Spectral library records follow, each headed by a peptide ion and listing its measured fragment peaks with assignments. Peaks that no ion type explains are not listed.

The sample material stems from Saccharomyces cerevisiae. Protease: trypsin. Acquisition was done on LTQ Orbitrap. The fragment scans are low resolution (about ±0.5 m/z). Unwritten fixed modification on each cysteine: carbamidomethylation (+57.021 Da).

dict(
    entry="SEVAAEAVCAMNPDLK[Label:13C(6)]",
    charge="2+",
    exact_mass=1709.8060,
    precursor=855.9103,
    msms={266.3: (9, "y2+"), 381.4: (4, "y3+"), 460.4: (5, "y4-H2O+"), 478.4: (63, "y4+"), 479.6: (6, "y4+ isotope"), 569.2: (6, "b6-H2O+"), 574.4: (5, "y5-H2O+"), 592.4: (91, "y5+"), 593.5: (12, "y5+ isotope"), 640.2: (13, "b7-H2O+"), 658.4: (16, "b7+"), 723.4: (26, "y6+"), 724.4: (4, "y6+ isotope"), 748.0: (6, "y14++"), 757.4: (24, "b8+"), 758.4: (4, "b8+ isotope"), 794.4: (29, "y7+"), 812.6: (6, "y15++"), 917.4: (17, "b9+"), 954.5: (44, "y8+"), 955.6: (9, "y8+ isotope"), 988.4: (26, "b10+"), 1053.5: (18, "y9+"), 1054.5: (4, "y9+ isotope"), 1101.4: (16, "b11-H2O+"), 1107.6: (4, "y10-NH3+"), 1119.4: (87, "b11+"), 1120.3: (16, "b11+ isotope"), 1124.5: (19, "y10+"), 1233.5: (100, "b12+"), 1234.5: (20, "b12+ isotope"), 1253.5: (8, "y11+"), 1324.7: (4, "y12+"), 1395.8: (5, "y13+")}
)
Chance of being right: 0.99

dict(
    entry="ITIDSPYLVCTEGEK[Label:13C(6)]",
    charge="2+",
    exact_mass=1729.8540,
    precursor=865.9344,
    msms={443.5: (8, "b4+"), 462.4: (4, "y8-H2O++"), 512.3: (9, "b5-H2O+"), 530.5: (7, "b5+"), 645.0: (6, "y11++"), 759.3: (35, "y13++"), 772.6: (6, "b7-H2O+"), 790.5: (4, "b7+"), 809.5: (4, "y14++"), 857.1: (24, "prec-H2O++"), 941.6: (22, "y8+"), 942.6: (6, "y8+ isotope"), 1104.7: (7, "y9+"), 1201.7: (100, "y10+"), 1202.7: (38, "y10+ isotope"), 1288.7: (40, "y11+"), 1289.8: (17, "y11+ isotope"), 1385.7: (4, "y12-H2O+"), 1403.8: (22, "y12+"), 1404.7: (12, "y12+ isotope"), 1516.7: (6, "y13+"), 1517.9: (4, "y13+ isotope")}
)
Chance of being right: 0.99

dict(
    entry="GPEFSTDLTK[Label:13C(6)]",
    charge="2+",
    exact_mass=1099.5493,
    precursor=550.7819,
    msms={256.3: (2, "a3+"), 284.3: (23, "b3+"), 367.4: (10, "y3+"), 403.4: (19, "a4+"), 413.2: (3, "b4-H2O+"), 431.3: (21, "b4+"), 482.5: (10, "y4+"), 500.4: (5, "b5-H2O+"), 518.3: (10, "b5+"), 522.4: (14, "y9++"), 542.0: (90, "prec-H2O++"), 583.4: (28, "y5+"), 601.4: (2, "b6-H2O+"), 619.3: (3, "b6+"), 652.5: (6, "y6-H2O+"), 670.4: (98, "y6+"), 671.5: (4, "y6+ isotope"), 734.5: (8, "b7+"), 799.6: (5, "y7-H2O+"), 817.5: (100, "y7+"), 818.6: (4, "y7+ isotope"), 946.6: (34, "y8+"), 947.7: (3, "y8+ isotope")}
)
Chance of being right: 0.99